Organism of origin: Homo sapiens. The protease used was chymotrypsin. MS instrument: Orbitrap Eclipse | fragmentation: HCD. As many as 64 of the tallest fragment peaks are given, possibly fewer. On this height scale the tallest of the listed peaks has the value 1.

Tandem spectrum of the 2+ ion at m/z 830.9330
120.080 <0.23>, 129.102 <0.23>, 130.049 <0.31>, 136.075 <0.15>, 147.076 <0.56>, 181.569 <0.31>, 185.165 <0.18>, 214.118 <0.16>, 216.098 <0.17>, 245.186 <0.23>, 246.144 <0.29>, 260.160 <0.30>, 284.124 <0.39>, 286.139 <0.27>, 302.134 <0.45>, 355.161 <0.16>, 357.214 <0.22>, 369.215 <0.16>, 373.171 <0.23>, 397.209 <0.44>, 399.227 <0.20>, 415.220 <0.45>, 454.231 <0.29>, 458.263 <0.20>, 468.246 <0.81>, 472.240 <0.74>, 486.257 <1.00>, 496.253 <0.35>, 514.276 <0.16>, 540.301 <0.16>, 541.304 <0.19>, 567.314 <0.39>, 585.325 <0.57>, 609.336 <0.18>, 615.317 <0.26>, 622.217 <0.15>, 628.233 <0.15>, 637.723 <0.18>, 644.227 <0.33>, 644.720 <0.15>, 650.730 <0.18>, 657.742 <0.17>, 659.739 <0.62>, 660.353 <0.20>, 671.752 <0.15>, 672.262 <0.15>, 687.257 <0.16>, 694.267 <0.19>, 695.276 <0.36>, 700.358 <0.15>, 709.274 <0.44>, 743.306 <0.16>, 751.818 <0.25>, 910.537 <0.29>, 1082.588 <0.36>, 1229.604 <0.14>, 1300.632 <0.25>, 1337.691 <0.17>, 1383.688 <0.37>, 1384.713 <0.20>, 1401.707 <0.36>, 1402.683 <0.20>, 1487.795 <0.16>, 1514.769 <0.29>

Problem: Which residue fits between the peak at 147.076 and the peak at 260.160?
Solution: The residue mass of leucine or isoleucine (L/I) is 113.084, which matches the gap of 113.084.

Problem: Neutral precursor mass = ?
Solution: 1659.851 Da. Working: subtract the proton mass 1.00728 from the m/z, then multiply by 2.

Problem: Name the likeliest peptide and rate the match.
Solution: VGEIIRLEGDM(+15.99)ATIQ
Est. probability: 99%

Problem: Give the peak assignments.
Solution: y1 (147.076), y2 (260.160), b3 (286.139), b4 (399.227), b8 (910.537), b10 (1082.588), b11 (1229.604), b11(2+) (615.317), b12 (1300.632), b13 (1401.707), b14 (1514.769), y1-NH3 (130.049), y4-NH3 (415.220), b13-H2O (1383.688), a2 (129.102)